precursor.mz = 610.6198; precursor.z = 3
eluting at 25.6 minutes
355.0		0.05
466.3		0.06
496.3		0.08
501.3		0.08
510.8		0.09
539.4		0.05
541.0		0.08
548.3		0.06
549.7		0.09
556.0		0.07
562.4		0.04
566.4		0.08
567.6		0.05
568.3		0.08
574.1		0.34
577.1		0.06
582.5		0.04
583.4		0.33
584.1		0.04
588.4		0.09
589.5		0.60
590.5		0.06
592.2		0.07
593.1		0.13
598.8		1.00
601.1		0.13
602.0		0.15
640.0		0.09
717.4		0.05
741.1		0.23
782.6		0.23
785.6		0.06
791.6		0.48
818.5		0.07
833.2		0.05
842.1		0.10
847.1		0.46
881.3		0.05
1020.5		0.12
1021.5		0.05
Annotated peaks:
501.3 → y4
717.4 → y6
818.5 → y7
466.3 → y8^2
566.4 → y10^2
640.0 → y11^2
741.1 → y13^2
791.6 → y14^2
842.1 → y15^2
782.6 → y14-H2O^2
881.3 → b8-H2O
548.3 → b10-H2O^2
598.8 → b11-H2O^2
Possible identities:
1. M[Oxidation]TTSDFAEITTDKPEK - 0.99
Formula: C77H124N18O31S | Calculated monoisotopic mass: 1828.8401 Da | Mass error: -1.4 ppm | Share of listed intensity explained: 43% | Bond coverage: 9 of 15 | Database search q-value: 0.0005 | Protein match: Large ribosomal subunit protein uL2 (rplB, P42919) | Residues: 16-31 | Taxon: Bacillus subtilis | Observed mass: 1828.838 Da | Order not fixed by the main ion series: S4-D5, A7-E8, T11-D12, K13-K16

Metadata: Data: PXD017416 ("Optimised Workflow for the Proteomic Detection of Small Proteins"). Species sampled: Bacillus subtilis subsp. subtilis str. 168. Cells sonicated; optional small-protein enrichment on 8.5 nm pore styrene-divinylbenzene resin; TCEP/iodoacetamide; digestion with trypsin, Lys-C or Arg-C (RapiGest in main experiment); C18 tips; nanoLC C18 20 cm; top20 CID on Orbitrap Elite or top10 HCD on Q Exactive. Conditions of this sample: strain: 168 trp+; material: cells (intracellular proteins); extract: Lys-C digest; method: LTQ Orbitrap Elite, CID. Digestion enzyme: trypsin. Fragmentation technique: CID. Low-resolution MS/MS; allow 0.5 m/z on fragment masses.